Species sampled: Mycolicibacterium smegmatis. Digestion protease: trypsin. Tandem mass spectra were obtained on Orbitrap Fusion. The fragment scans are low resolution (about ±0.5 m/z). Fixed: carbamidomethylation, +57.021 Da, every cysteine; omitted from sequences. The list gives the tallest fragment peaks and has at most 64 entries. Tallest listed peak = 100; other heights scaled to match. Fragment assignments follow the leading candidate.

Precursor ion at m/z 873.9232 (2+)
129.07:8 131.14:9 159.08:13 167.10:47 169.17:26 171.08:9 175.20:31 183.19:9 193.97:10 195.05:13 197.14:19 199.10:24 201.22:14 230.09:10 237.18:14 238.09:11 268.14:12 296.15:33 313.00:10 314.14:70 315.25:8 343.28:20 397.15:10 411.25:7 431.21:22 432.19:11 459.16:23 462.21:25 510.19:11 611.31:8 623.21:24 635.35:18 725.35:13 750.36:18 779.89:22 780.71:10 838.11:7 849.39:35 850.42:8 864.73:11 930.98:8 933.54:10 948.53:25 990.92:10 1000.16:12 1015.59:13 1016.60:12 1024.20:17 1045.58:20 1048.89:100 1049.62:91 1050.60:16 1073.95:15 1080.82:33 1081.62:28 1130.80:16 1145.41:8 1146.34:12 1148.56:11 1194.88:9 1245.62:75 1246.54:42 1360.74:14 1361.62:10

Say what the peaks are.
175.20 y1 | 635.35 y5 | 750.36 y6 | 849.39 y7 | 948.53 y8 | 1049.62 y9 | 1148.56 y10 | 1245.62 y11 | 1360.74 y12 | 779.89 y14 2+ | 171.08 b2-H2O | 268.14 b3-H2O | 850.42 y7 13C | 1050.60 y9 13C | 1246.54 y11 13C | 1361.62 y12 13C

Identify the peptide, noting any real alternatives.
STPTDPVTVVDTETER 99%

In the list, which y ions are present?
y1, y5, y6, y7, y8, y9, y10, y11, y12 and y14.

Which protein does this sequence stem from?
inositol-phosphate phosphatase (suhB, I7FCA6), residues 54 to 69.

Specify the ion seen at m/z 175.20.
m/z 175.20, ion y1, the last residue (R), charge 1+.

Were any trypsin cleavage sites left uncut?
Count: 0.